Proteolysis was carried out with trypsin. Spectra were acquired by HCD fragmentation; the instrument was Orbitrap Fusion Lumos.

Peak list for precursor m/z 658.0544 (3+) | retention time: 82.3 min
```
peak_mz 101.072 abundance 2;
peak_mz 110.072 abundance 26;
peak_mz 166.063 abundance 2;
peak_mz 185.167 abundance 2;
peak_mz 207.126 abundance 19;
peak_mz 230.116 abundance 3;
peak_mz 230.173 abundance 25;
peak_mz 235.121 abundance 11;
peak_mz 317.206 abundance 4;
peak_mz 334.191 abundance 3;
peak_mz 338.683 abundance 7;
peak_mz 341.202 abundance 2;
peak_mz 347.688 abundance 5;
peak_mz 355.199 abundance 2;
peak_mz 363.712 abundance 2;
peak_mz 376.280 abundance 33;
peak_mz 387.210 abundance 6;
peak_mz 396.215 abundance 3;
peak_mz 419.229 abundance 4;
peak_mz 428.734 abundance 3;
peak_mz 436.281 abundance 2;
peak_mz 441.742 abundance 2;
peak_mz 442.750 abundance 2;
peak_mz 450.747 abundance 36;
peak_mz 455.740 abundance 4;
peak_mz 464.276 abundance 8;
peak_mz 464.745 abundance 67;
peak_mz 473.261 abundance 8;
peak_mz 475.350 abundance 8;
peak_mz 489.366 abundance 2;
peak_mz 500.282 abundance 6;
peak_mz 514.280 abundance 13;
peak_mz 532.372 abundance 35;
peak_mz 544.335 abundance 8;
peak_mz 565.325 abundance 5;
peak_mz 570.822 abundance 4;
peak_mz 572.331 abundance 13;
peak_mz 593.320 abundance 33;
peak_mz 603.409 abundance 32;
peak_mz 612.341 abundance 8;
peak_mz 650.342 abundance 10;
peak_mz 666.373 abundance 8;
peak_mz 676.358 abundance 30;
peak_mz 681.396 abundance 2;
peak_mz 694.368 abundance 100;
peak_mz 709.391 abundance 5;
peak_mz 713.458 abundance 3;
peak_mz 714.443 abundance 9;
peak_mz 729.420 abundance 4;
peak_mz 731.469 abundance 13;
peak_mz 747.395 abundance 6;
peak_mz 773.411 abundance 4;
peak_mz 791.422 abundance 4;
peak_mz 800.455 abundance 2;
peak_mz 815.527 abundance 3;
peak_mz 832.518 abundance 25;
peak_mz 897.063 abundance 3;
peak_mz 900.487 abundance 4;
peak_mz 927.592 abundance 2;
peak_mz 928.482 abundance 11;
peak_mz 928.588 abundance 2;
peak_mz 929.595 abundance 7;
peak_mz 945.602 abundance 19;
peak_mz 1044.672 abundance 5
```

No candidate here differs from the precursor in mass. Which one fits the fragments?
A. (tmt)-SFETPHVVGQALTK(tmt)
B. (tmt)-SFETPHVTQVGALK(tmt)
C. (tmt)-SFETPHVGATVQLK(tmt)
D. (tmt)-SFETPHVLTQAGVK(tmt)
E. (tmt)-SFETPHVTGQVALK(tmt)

Choose D, (tmt)-SFETPHVLTQAGVK(tmt). b and y ions that find a matching peak: 11 for A, 12 for B, 12 for C, 17 for D and 12 for E.

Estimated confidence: confident
Peak annotations:
694.37,b4
464.75,b6++
532.37,y3
376.28,y1
593.32,b3
603.41,y4
676.36,b4-H2O
110.07,Imm-H
230.17,cleaved tag
832.52,y6
945.60,y7
207.13,PH-CO internal
731.47,y5
514.28,b7++
928.48,b6
235.12,PH internal
714.44,y5-NH3
464.28,b2
475.35,y2
612.34,b9-H2O++
666.37,a4
1044.67,y8
565.33,a3
791.42,b5
900.49,a6
317.21,b1
773.41,b5-H2O
570.82,b8++
455.74,b6-H2O++
230.12,TQ internal
334.19,PHV internal
436.28,a2
928.59,y7-H2O isotope
101.07,Imm-Q
927.59,y7-H2O